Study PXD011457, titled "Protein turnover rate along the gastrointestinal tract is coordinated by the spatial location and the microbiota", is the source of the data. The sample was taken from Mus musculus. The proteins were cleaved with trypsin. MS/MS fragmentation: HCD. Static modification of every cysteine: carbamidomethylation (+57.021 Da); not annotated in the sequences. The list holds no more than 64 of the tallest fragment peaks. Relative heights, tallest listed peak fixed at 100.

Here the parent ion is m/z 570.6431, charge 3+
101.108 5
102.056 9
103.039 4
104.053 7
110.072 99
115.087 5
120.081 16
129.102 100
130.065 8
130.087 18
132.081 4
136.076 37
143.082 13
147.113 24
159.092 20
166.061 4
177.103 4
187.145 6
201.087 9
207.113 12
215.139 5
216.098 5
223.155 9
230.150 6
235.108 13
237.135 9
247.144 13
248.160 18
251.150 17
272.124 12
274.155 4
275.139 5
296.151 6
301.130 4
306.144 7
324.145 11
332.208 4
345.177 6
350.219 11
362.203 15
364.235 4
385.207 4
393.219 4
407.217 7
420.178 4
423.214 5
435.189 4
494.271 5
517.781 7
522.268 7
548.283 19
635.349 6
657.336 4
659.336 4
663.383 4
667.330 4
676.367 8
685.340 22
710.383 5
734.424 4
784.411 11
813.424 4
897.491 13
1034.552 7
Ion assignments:
m/z 101.11: a1
m/z 102.06: Imm-E
m/z 110.07: Imm-H
m/z 115.09: internal-AA-CO
m/z 129.10: y1-H2O
m/z 130.09: y1-NH3
m/z 136.08: Imm-Y
m/z 143.08: internal-AA
m/z 147.11: y1
m/z 159.09: Imm-W
m/z 201.09: internal-AE
m/z 207.11: internal-YA-CO
m/z 216.10: internal-NT
m/z 223.16: internal-LH-CO
m/z 230.15: y2-H2O
m/z 235.11: internal-YA
m/z 237.14: internal-VH
m/z 248.16: y2
m/z 251.15: internal-LH
m/z 272.12: internal-AAE
m/z 274.16: b2-H2O
m/z 275.14: b2-NH3
m/z 296.15: internal-HW-CO
m/z 301.13: internal-WN
m/z 306.14: internal-YAA
m/z 324.15: internal-HW
m/z 345.18: y3-NH3
m/z 350.22: internal-HLV
m/z 362.20: y3
m/z 364.24: internal-LHL
m/z 385.21: internal-AAEL
m/z 407.22: b7(2+)
m/z 423.21: internal-VHW
m/z 435.19: internal-YAAE
m/z 517.78: y8(2+)
m/z 548.28: y4
m/z 659.34: b6-NH3
m/z 667.33: y5-H2O
m/z 676.37: b6
m/z 685.34: y5
m/z 784.41: y6
m/z 813.42: b7
m/z 897.49: y7
m/z 1034.55: y8
ID: KYAAELHLVHWNTK
Assignment confidence: 0.99
Molecular formula: C80H120N22O20
Intensity explained: 84%
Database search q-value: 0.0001
Neutral mass: 1708.907 Da
Stretches of unproven order: K1-L6